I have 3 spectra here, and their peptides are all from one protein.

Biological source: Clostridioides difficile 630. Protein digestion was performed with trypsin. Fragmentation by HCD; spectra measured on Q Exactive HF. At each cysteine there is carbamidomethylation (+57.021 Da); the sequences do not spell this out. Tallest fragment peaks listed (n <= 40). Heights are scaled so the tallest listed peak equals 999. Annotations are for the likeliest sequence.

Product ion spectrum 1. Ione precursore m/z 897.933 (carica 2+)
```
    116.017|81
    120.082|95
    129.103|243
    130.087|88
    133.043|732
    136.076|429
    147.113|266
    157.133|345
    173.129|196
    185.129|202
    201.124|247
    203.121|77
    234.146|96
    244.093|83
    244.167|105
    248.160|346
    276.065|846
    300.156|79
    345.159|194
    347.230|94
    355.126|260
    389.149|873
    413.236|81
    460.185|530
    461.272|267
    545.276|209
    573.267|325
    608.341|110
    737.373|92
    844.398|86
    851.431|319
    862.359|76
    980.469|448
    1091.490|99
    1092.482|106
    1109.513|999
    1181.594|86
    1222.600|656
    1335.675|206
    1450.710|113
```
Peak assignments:
147.113 → y1
248.160 → y2
347.230 → y3
461.272 → y4
608.341 → y5
737.373 → y6
851.431 → y7
980.469 → y8
1109.513 → y9
1222.600 → y10
1335.675 → y11
1450.710 → y12
185.129 → b2
345.159 → b3
460.185 → b4
573.267 → b5
129.103 → y1-H2O
130.087 → y1-NH3
1091.490 → y9-H2O
1092.482 → y9-NH3
157.133 → a2
545.276 → a5
173.129 → int VT-CO
201.124 → int VT
244.093 → int EN
276.065 → int CD
389.149 → int LCD
120.082 → imm(F)
133.043 → imm(C(cam))
Proposed peptide: ALCDLLEENEFNVTK
Estimated probability: 99%

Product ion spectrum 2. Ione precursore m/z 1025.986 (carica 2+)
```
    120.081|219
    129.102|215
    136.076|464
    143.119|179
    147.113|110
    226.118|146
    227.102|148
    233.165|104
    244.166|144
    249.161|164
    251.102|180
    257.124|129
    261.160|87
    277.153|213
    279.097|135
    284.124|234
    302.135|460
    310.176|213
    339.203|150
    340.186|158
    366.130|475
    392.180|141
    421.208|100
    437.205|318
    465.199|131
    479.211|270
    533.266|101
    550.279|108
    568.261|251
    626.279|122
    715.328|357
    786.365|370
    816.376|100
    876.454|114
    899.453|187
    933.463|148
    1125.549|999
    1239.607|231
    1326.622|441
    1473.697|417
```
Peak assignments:
147.113 → y1
310.176 → y2
568.261 → y4
715.328 → y5
786.365 → y6
899.453 → y7
1125.549 → y9
1326.622 → y11
1473.697 → y12
302.135 → b3
465.199 → b4
129.102 → y1-H2O
421.208 → y3-H2O
284.124 → b3-H2O
437.205 → a4
227.102 → int PE
233.165 → int LF-CO
249.161 → int YL-CO
251.102 → int DY-CO
261.160 → int LF
277.153 → int YL
279.097 → int DY
340.186 → int PEL
366.130 → int SDY
392.180 → int DYL
479.211 → int SDYL
120.081 → imm(F)
136.076 → imm(Y)
Proposed peptide: VSDYLFSNPELAFEEYK
Estimated probability: 99%

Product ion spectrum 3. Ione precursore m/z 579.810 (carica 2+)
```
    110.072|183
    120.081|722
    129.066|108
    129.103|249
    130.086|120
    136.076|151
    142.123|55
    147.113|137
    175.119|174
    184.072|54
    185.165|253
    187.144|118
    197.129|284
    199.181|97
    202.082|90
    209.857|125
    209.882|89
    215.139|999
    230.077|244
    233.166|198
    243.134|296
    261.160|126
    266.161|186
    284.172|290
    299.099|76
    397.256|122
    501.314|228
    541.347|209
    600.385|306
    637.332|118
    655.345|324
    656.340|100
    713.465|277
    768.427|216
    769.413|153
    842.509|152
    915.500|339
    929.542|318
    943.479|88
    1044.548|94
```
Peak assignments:
175.119 → y1
501.314 → y4
600.385 → y5
713.465 → y6
842.509 → y7
929.542 → y8
230.077 → b2
299.099 → b3-H2O
202.082 → a2
Proposed peptide: NDSELVNIVR
Estimated probability: 99%

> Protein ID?
Peptidase M20 domain-containing protein 2 (CD630_07790, Q189X4).

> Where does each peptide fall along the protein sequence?
VSDYLFSNPELAFEEYK (26-42), ALCDLLEENEFNVTK (46-60), NDSELVNIVR (290-299).

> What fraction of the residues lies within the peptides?
Covered residues: 42/381 (11%).